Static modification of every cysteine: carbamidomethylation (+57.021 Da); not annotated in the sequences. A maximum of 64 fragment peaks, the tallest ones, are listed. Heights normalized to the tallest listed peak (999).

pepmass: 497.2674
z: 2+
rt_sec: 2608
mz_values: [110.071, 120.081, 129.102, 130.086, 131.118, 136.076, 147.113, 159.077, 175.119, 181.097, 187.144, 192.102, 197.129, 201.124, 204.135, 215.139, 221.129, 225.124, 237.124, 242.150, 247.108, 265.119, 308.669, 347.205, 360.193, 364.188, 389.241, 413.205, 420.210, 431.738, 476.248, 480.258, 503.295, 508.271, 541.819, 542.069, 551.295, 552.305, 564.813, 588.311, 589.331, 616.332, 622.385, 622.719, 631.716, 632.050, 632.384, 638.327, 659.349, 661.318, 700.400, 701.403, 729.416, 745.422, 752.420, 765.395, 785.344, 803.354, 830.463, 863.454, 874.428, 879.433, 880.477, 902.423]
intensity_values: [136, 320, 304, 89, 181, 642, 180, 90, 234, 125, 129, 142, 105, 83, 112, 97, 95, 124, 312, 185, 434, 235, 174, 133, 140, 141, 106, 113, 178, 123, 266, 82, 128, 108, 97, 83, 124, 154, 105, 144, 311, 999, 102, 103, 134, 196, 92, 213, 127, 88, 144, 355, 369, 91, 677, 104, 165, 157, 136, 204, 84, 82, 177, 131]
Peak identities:
m/z 147.113: y(1)
m/z 204.135: y(2)
m/z 420.210: y(4)
m/z 616.332: y(6)
m/z 308.669: y(6)++
m/z 729.416: y(7)
m/z 830.463: y(8)
m/z 265.119: b(2)
m/z 129.102: y(1)-H2O
m/z 130.086: y(1)-NH3
m/z 247.108: b(2)-H2O
m/z 360.193: b(3)-H2O
m/z 237.124: a(2)
m/z 413.205: int. PVTD
m/z 136.076: Y immonium
Top hit: YTLPVTDGK
How sure: very strong, 99%
Modified residues: none
Molecular formula: C45H72N10O15
Calculated mass: 992.5179 Da
Cleavages seen: 6 of 8
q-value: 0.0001
Measured neutral mass: 992.520 Da
Likely interfering peptide: IQSIYLEK (2+, m/z 497.29): b(2) 242.150, y(3) 389.241, y(4) 552.305, y(6) 752.420, y(7) 880.477

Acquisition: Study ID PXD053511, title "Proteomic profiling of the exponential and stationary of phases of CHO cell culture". Derived from Cricetulus griseus. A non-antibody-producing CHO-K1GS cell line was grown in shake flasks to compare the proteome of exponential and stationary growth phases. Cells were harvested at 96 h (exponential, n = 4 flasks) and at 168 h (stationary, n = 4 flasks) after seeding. Conditions of this sample: strain: CHO-K1GS (non-antibody producing); material: cell pellet; medium: CD FortiCHO with 4 mM L-glutamine; treatment: cycloheximide before harvest; dose: 100 µg/ml for 5 min; time: 96 h (exponential phase). Digested with trypsin. Instrument: Orbitrap Eclipse, HCD.